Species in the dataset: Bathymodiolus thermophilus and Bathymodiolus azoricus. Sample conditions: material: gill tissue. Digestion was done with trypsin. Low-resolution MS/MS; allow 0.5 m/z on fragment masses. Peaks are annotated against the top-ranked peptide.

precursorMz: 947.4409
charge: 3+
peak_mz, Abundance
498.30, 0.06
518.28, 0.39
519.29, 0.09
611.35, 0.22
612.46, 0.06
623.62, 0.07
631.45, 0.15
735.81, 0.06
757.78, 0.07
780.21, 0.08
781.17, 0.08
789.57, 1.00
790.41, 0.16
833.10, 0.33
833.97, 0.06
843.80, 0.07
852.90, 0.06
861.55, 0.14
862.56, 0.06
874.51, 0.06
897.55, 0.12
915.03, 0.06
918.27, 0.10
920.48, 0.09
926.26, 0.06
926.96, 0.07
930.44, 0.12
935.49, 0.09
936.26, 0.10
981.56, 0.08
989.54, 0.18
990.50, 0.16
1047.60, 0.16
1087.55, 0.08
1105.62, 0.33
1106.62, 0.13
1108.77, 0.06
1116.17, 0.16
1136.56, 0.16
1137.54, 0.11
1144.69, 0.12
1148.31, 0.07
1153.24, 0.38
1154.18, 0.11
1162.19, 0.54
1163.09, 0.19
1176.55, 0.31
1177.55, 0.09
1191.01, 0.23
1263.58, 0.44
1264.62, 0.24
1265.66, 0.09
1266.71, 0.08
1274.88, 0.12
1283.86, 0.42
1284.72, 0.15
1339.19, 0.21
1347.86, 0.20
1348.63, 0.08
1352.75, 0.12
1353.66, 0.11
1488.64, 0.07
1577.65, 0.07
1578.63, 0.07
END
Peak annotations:
y4 518.28
y5 +I 631.45
y7 +NE 874.51
y8 +D 989.54
y9 +M(ox) 1136.56
y11 +SE 1352.75
y13 +PQ 1577.65
y13 2+ 789.57
y14 2+ +S 833.10
y15 2+ +E 897.55
b4 498.30
b5 +I 611.35
b7 +SY 861.55
b9 +GE 1047.60
b10 +E 1176.55
b11 +S 1263.58
b13 +PQ 1488.64
b15 2+ +SE 852.90
b19 2+ 1105.62
b20 2+ +I 1162.19
b21 2+ +G 1191.01
b22 2+ +W 1283.86
b23 2+ +Q 1347.86
y17-H2O 2+ 981.56
b20-H2O 2+ 1153.24
y4 M+1 519.29
b5 M+1 612.46
b7 M+1 862.56
y9 M+1 1137.54
b10 M+1 1177.55
b11 M+1 1264.62
y11 M+1 1353.66
y13 M+1 1578.63
Rank 1: RIEVISYGEESPQSEM(ox)DNEIGWQK
Match probability: 99%
Close rivals: none
Mods: oxidation on M16; Neutral mass: 2839.301 Da; Stretches of unproven order: R1-V4, S6-Y7, G8-E9, P12-Q13, S14-E15, N18-E19